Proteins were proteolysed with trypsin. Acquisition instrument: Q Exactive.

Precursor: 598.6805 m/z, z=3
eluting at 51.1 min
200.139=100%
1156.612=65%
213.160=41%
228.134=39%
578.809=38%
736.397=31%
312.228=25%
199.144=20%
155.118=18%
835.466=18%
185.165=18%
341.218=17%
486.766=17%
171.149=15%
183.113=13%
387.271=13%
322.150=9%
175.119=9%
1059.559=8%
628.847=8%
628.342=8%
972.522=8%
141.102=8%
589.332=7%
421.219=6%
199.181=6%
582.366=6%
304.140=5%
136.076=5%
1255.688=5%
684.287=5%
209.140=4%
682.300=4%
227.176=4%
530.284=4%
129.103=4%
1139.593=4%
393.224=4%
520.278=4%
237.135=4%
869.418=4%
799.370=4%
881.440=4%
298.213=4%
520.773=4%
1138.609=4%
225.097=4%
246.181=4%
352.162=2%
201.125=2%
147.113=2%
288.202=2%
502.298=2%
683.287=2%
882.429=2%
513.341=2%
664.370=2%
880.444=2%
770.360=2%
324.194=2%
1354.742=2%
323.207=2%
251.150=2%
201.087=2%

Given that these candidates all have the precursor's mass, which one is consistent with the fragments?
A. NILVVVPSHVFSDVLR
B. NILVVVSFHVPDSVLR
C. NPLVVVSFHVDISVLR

Candidate A. b and y ions matched to peaks: 18 for A, 12 for B and 3 for C.

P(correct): 99%
Fragment annotation: 171.149 (internal VV-28), 175.119 (y1), 185.165 (internal LV-28), 199.144 (internal VV), 199.181 (internal IL-28), 200.139 (a2), 209.140 (internal HV-28), 213.160 (internal LV), 225.097 (internal SH), 227.176 (internal IL), 228.134 (b2), 237.135 (internal HV), 288.202 (y2), 298.213 (internal VVV), 304.140 (internal PSH-18), 312.228 (internal LVV), 322.150 (internal PSH), 323.207 (b3-18), 324.194 (b3-17), 341.218 (b3), 387.271 (y3), 421.219 (internal VPSH), 486.766 (y8^2), 502.298 (y4), 530.284 (y9^2), 578.809 (y10^2), 589.332 (y5), 628.342 (y11^2), 628.847 (y11^2+i), 736.397 (y6), 835.466 (y7), 972.522 (y8), 1059.559 (y9), 1138.609 (y10-18), 1139.593 (y10-17), 1156.612 (y10), 1255.688 (y11), 1354.742 (y12)